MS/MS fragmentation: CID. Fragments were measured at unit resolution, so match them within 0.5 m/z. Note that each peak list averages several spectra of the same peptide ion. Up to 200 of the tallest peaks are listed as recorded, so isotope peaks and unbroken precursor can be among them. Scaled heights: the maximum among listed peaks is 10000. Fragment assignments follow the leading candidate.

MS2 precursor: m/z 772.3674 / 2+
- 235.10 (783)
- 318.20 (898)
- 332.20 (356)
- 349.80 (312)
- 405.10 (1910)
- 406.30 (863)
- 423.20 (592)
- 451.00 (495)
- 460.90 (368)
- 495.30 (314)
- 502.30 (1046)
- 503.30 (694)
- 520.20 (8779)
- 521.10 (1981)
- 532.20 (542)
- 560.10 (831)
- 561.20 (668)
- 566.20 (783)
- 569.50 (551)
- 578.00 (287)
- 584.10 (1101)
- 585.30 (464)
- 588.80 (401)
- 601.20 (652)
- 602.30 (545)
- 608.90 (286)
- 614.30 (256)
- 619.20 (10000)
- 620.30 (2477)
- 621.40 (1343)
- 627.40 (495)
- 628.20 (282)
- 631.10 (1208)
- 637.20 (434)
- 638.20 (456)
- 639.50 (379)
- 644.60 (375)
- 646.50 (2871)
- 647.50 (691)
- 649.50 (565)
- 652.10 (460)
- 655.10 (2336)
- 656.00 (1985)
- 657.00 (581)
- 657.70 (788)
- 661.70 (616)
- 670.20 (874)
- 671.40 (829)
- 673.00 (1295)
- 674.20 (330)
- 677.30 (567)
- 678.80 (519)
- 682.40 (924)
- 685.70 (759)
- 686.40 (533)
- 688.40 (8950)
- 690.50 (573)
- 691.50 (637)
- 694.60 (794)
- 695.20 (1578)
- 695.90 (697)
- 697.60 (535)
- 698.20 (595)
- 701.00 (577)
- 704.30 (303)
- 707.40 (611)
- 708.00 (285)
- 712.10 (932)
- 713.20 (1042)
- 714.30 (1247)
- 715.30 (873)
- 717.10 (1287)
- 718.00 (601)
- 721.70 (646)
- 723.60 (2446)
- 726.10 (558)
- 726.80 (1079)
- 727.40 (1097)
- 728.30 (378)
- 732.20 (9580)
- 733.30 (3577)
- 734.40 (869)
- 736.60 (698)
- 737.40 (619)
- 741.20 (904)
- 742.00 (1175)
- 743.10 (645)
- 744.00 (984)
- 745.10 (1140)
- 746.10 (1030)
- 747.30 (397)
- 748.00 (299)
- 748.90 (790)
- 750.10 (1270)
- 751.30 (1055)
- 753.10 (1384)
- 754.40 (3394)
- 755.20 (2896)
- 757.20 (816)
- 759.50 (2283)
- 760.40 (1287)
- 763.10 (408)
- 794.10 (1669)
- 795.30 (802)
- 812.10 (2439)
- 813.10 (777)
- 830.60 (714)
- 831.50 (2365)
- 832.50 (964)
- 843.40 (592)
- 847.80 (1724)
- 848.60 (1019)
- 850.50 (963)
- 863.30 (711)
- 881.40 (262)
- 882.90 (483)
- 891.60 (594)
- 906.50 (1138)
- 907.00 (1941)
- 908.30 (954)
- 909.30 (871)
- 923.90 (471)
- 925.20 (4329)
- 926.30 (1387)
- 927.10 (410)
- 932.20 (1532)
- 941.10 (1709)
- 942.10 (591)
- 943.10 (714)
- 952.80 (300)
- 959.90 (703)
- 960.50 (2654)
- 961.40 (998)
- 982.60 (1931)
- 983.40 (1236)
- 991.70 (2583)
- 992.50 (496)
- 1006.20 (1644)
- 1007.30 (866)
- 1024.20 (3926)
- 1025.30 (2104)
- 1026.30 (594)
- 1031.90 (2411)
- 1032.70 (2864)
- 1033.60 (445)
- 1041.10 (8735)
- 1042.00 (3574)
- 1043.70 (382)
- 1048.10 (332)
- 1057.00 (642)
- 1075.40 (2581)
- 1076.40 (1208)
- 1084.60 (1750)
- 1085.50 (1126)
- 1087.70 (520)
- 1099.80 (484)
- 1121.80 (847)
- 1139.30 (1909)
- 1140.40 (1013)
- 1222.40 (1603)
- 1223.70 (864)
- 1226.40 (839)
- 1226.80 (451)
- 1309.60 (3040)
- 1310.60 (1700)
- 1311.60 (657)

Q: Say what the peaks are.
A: y6 619.20; y7 732.20; y5 520.20; b8 925.20; b9 1024.20; y7 iso1 733.30; y12 1309.60; y9 960.50; y10 1075.40; y6 iso1 620.30; b7 812.10; y8 831.50; b9 iso1 1025.30; y5 iso1 521.10; y4 405.10; b10 1139.30; y12 iso1 1310.60; y11 1222.40; b6-H2O 695.20; b8 iso1 926.30; y7-H2O 714.30; y10 iso1 1076.40; b5 584.10; b6 713.20; b10 iso1 1140.40; y9 iso1 961.40; y8 iso1 832.50; y3 318.20; b11 1226.40; b2 235.10; b5-H2O 566.20; b7 iso1 813.10; y6-H2O 601.20; b4-H2O 451.00

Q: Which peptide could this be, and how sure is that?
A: AYSFDEVIVDSNGK
Assignment confidence: 99%
Other possibilities: nothing close

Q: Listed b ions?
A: b2, b5, b6, b7, b8, b9, b10 and b11.